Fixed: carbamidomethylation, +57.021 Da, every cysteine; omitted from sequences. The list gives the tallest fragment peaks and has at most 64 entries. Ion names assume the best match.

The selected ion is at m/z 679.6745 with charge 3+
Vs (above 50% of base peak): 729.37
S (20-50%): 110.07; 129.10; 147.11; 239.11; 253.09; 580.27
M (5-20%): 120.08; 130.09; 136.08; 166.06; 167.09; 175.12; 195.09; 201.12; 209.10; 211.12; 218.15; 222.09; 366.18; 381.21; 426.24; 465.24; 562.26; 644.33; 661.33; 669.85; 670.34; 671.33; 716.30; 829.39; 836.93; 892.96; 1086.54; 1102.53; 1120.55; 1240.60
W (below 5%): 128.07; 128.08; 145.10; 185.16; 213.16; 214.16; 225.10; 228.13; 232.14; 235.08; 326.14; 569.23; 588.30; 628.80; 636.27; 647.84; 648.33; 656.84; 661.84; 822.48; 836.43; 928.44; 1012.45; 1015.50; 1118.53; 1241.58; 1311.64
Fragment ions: 729.37: y12(2+), 253.09: b2, 129.10: y1-H2O, 147.11: y1, 580.27: b5, 110.07: imm(H), 366.18: b3, 130.09: y1-NH3, 892.96: y15(2+), 218.15: y2, 562.26: b5-H2O, 465.24: b4, 201.12: y2-NH3, 836.93: y14(2+) 13C, 185.16: int(IV-CO), 836.43: y14(2+), 225.10: a2, 228.13: int(NI), 588.30: b10(2+), 235.08: b2-H2O, 636.27: y5, 213.16: int(IV)
First choice: DHIVDPRDNILIECEAK (confident)
Elemental formula: C86H141N25O30S; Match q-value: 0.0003; Order not shown by the fragments: D1-H2, P6-I10, E13-E15

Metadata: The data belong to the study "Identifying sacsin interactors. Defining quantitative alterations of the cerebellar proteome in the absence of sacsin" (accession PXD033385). Organisms in this study: Homo sapiens and Mus musculus. Sample conditions: strain: C57BL/6; material: cerebellum; genotype: wild type; extract: whole tissue lysate (8 M urea); method: Orbitrap Exploris 480. Proteolysis: trypsin. Precursor fragmentation: HCD.